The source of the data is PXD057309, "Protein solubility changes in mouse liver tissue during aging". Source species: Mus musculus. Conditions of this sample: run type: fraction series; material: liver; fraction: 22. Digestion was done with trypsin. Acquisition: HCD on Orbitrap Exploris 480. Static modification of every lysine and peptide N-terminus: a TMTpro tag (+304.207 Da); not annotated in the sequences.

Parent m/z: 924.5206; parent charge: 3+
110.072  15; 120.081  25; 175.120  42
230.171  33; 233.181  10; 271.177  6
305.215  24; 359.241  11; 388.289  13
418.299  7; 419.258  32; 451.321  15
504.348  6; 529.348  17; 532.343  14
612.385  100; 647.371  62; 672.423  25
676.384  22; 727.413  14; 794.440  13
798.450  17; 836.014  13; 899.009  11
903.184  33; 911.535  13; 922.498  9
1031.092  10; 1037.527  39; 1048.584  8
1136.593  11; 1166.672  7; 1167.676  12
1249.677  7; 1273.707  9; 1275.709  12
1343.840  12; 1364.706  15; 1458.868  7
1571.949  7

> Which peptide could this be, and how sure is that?
NLDFQDVLDKLADM[+15.9949]GIAIR
Probability: 99%

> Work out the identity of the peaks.
immonium F	120.08
y1	175.12
y2-NH3	271.18
cleaved tag	305.22
y3	359.24
b1	419.26
a2	504.35
y5	529.35
b2	532.34
y6-CH4SO	612.39
b3	647.37
y6	676.38
y7-CH4SO	727.41
b4	794.44
y8-CH4SO	798.45
b10 2+	899.01
precursor-CH4SO 3+	903.18
y9-CH4SO	911.54
b5	922.50
b6	1037.53
b13 2+	1048.58
b7	1136.59
b8	1249.68
y10-CH4SO	1343.84
b9	1364.71
y11-CH4SO	1458.87
y12-CH4SO	1571.95

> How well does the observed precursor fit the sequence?
The error is +7.8 ppm, given a calculated m/z of 924.5134.

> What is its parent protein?
RNA-splicing ligase RtcB homolog (Rtcb, Q99LF4), residues 442 to 460.

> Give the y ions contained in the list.
y1, y3, y5 and y6.